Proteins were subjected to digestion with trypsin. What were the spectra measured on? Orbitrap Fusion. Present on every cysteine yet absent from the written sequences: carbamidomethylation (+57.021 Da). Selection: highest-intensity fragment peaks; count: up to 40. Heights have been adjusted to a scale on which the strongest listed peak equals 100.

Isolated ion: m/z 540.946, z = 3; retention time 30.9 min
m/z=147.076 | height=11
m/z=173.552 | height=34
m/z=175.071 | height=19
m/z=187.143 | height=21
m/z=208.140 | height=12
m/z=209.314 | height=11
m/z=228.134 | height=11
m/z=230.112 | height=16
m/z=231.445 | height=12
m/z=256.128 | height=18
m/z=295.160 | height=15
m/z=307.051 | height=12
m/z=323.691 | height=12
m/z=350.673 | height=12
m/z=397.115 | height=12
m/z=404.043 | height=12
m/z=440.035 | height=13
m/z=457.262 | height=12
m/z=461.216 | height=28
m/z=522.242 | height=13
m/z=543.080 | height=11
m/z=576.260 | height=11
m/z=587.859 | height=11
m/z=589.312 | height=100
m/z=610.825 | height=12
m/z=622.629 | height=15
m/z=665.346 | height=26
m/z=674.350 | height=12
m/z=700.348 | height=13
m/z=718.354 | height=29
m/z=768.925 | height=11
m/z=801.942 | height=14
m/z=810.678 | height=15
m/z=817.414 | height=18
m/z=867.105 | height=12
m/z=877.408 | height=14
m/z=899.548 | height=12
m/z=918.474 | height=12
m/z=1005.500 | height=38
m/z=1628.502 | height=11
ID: SSVQTLSTVEPGCKK (0.99)
Elemental formula: C67H117N19O25S
Calculated mass: 1619.8189 Da
Explained intensity: 50%
Backbone bonds with an ion: 7 of 14
Neutral mass: 1619.816 Da
Fragment ions: {"147.076": "a2", "175.071": "b2", "228.134": "internal VQ", "230.112": "internal QT", "256.128": "b3-H2O", "295.160": "y5^2", "350.673": "y6-H2O^2", "589.312": "y5", "665.346": "y12-H2O^2", "674.350": "y12^2", "700.348": "y6-H2O", "718.354": "y6", "817.414": "y7", "918.474": "y8", "1005.500": "y9"}